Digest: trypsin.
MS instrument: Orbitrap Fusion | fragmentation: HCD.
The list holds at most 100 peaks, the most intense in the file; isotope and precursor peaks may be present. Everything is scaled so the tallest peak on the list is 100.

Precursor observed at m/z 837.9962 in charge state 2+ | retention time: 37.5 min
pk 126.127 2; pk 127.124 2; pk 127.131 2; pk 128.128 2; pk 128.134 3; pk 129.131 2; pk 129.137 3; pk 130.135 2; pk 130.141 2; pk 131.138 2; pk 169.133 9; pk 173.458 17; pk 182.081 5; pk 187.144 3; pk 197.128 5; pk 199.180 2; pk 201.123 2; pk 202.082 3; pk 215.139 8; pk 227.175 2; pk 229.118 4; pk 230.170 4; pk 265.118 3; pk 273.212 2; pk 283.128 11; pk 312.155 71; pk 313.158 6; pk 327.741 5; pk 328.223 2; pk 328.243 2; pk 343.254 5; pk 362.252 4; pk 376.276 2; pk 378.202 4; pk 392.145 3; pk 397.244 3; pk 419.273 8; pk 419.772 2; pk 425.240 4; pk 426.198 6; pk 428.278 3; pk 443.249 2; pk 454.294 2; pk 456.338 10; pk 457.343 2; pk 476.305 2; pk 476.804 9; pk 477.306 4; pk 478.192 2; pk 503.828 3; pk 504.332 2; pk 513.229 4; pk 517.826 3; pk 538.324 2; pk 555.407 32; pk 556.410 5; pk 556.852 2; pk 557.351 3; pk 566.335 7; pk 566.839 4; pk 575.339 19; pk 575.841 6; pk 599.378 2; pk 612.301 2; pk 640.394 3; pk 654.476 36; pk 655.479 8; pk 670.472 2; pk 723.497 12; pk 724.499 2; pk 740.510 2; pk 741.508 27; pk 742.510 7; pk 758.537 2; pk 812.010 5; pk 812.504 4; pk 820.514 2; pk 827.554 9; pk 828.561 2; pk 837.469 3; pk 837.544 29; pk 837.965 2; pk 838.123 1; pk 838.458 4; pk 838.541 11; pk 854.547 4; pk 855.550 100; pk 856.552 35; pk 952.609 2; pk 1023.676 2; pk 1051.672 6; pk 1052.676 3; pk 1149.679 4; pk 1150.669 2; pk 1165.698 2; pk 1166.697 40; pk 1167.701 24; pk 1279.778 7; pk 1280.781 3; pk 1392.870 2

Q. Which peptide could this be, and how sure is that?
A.
#1 (+229.16)-ILVVSNPVDILTY - 0.95
#2 (+229.16)-IIVVSNPVDILTY - 0.05
Mass alone cannot separate the I and L versions.

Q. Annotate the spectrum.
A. 126.127 tag reporter, 127.124 tag reporter, 127.131 tag reporter, 128.128 tag reporter, 128.134 tag reporter, 129.131 tag reporter, 129.137 tag reporter, 130.135 tag reporter, 130.141 tag reporter, 131.138 tag reporter, 169.133 internal-PV-CO, 182.081 y(1), 187.144 internal-LT-CO, 197.128 internal-PV, 199.180 internal-IL-CO, 201.123 internal-DI-CO, 202.082 internal-SN, 215.139 internal-LT, 227.175 internal-IL, 229.118 internal-DI, 230.170 tag ion, 265.118 y(2)-H2O, 283.128 y(2), 312.155 internal-PVD, 313.158 internal-PVD+i, 328.223 internal-ILT, 343.254 b(1), 378.202 y(3)-H2O, 425.240 internal-PVDI, 426.198 internal-NPVD, 443.249 internal-DILT, 456.338 b(2), 457.343 b(2)+i, 538.324 internal-PVDIL, 555.407 b(3), 556.410 b(3)+i, 654.476 b(4), 655.479 b(4)+i, 723.497 b(5)-H2O, 724.499 b(5)-H2O+i, 741.508 b(5), 742.510 b(5)+i, 827.554 a(6), 828.561 a(6)+i, 855.550 b(6), 856.552 b(6)+i, 952.609 b(7), 1023.676 a(8), 1051.672 b(8), 1052.676 b(8)+i, 1149.679 b(9)-NH3, 1166.697 b(9), 1167.701 b(9)+i, 1279.778 b(10), 1280.781 b(10)+i, 1392.870 b(11)

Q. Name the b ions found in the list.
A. b1, b2, b3, b4, b5, b6, b7, b8, b9, b10 and b11.

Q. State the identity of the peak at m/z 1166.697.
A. The m/z 1166.697 peak is b(9), meaning the first 9 residues (ILVVSNPVD), charge 1+.